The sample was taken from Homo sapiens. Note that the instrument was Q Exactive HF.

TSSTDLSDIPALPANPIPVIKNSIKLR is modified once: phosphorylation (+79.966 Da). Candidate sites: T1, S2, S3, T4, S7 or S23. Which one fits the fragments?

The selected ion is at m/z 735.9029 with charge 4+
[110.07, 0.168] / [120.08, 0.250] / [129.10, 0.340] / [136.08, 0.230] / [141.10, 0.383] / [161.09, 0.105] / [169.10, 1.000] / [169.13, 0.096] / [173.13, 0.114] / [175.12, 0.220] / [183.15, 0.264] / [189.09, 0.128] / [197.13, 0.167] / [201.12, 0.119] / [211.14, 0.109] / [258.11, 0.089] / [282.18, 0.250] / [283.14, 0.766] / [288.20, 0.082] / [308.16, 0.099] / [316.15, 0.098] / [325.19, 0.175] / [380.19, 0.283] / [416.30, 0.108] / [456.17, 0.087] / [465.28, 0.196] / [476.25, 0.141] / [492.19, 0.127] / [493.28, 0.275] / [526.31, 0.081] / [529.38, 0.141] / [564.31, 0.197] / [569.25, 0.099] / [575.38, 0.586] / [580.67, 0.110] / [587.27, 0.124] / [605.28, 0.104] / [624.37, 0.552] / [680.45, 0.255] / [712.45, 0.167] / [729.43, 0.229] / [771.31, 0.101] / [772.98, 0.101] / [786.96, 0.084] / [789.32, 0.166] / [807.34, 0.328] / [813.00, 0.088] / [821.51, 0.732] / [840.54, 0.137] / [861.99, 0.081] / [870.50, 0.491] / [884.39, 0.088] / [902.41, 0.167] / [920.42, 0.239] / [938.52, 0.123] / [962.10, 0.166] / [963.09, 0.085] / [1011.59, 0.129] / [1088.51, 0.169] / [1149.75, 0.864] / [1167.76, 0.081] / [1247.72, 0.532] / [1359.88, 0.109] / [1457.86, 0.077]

The modification is on S23: TSSTDLSDIPALPANPIPVIKNS[+79.9663]IKLR. Putting the modification on S23 matches y10++ at 624.37, y15++ at 870.50 and y10 at 1247.72; putting it on S7 does not. Ion(s) y10++ at 624.37, y15++ at 870.50 and y10 at 1247.72: match for S23, no match for T4. The modification must be on S23, not on S3, to fit y10++ at 624.37, y15++ at 870.50 and y10 at 1247.72.

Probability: 0.99
Matched peaks: 175.12 -> y1 +R; 288.20 -> y2 +L; 416.30 -> y3 +K; 529.38 -> y4 +I; 938.52 -> y7 +KNS[+79.9663]; 526.31 -> y8++ +I; 1247.72 -> y10 +PV; 624.37 -> y10++; 1457.86 -> y12 +PI; 729.43 -> y12++; 870.50 -> y15++ +PAN; 580.67 -> y15+++; 189.09 -> b2 +TS; 492.19 -> b5 +STD; 605.28 -> b6 +L; 807.34 -> b8 +SD; 920.42 -> b9 +I; 1088.51 -> b11 +PA; 712.45 -> y6-H3PO4; 840.54 -> y7-H3PO4; 1149.75 -> y10-H3PO4; 575.38 -> y10-H3PO4++; 1359.88 -> y12-H3PO4; 680.45 -> y12-H3PO4++; 772.98 -> y14-H3PO4++; 821.51 -> y15-H3PO4++; 861.99 -> y15-NH3++; 962.10 -> y18-H3PO4++; 258.11 -> b3-H2O; 587.27 -> b6-H2O; 789.32 -> b8-H2O; 902.41 -> b9-H2O; 161.09 -> a2; 141.10 -> int(PA-CO); 169.10 -> int(PA); 169.13 -> int(PV-CO); 173.13 -> int(LS-CO); 183.15 -> int(IP-CO); 197.13 -> int(PV); 201.12 -> int(LS); 211.14 -> int(IP); 282.18 -> int(IPA); 283.14 -> int(PAN); 316.15 -> int(DLS); 325.19 -> int(NPI); 380.19 -> int(PANP); 493.28 -> int(PANPI); 564.31 -> int(PALPAN)